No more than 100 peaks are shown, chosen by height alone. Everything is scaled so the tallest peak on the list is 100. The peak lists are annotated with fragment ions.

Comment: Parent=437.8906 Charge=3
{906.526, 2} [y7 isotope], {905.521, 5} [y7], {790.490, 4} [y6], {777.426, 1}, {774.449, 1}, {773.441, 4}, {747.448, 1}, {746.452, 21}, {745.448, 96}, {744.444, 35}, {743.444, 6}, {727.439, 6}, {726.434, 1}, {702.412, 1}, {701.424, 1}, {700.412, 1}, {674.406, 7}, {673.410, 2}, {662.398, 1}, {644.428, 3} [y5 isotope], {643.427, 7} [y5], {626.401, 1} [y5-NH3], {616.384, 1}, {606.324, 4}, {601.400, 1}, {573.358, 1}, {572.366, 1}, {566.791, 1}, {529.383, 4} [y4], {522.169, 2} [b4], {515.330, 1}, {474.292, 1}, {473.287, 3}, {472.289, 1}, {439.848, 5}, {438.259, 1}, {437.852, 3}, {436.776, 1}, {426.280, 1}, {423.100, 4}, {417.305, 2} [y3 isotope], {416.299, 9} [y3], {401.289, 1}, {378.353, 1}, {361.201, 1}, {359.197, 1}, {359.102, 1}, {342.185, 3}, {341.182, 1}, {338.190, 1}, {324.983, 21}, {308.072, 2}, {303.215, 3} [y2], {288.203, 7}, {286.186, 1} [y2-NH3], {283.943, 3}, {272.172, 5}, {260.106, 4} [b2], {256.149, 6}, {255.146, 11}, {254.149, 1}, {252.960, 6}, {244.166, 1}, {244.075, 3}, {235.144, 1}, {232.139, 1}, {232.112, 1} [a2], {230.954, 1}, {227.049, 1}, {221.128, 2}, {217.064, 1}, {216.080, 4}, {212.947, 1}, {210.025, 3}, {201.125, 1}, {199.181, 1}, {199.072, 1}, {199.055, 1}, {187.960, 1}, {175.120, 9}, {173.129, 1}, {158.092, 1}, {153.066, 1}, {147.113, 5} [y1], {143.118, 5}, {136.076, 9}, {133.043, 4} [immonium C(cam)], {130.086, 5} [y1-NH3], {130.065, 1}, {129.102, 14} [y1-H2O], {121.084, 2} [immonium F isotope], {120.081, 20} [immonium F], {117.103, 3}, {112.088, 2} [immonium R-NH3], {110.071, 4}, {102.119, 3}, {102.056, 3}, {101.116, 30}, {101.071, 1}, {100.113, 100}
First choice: VC(+57.02)M(+15.99)DFNIIRK
Probability: 0.90
Elemental formula: C56H94N16O16S2; Calculated mass: 1310.6475 Da; Precursor mass error: +1.9 ppm; Matched intensity: 17%; Backbone bonds with an ion: 8 of 9; Protein match: Isoleucine--tRNA ligase, cytoplasmic (IARS1, P41252); Position in protein: 335-344; Organism: Homo sapiens

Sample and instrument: Sample species: Homo sapiens. The sample: material: ejaculated spermatozoa. Enzymatic digestion was performed using trypsin. Method used for fragmentation: HCD.